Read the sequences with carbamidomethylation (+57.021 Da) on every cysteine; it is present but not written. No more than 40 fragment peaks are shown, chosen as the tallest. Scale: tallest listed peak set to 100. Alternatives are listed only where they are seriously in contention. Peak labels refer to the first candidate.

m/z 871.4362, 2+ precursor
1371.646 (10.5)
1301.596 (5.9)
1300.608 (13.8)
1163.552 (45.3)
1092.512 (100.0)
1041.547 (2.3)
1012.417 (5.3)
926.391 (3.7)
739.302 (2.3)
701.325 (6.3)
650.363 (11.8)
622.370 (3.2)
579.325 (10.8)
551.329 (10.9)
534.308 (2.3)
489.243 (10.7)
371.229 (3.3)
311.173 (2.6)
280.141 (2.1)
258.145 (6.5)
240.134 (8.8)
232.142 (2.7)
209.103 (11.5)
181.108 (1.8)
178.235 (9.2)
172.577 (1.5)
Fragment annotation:
- 1092.512: y9
- 1163.552: y10
- 1300.608: y11
- 650.363: b7
- 209.103: int AH
- 551.329: a6
- 579.325: b6
- 489.243: y4
- 1371.646: y12
- 240.134: b3-H2O
- 258.145: b3
- 701.325: y6
- 371.229: b4
- 622.370: a7
- 232.142: y2
- 1041.547: b10
- 280.141: int AHA
- 181.108: int AH-CO
First choice: ASVLAHAPFFPDQEGR (firm, 99%)
Modifications: none
Formula: C79H116N22O23
Precursor error: -0.3 ppm
Backbone bonds with an ion: 8 of 15
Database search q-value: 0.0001
Protein match: Dipeptidyl peptidase 9 isoform X1 (LOC113505436, A0A7E5WSV8)
Observed mass: 1740.858 Da

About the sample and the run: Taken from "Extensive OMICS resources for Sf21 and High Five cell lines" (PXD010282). The study's record names Spodoptera frugiperda and Trichoplusia ni. Sample conditions: strain: High Five; material: cells; extract: tryptic peptides, high pH reversed-phase prefractionated; method: MaxQuant Andromeda peak list, HCD FTMS. Digested with trypsin. Fragment peaks have been charge-reduced to 1+ wherever their charge could be determined.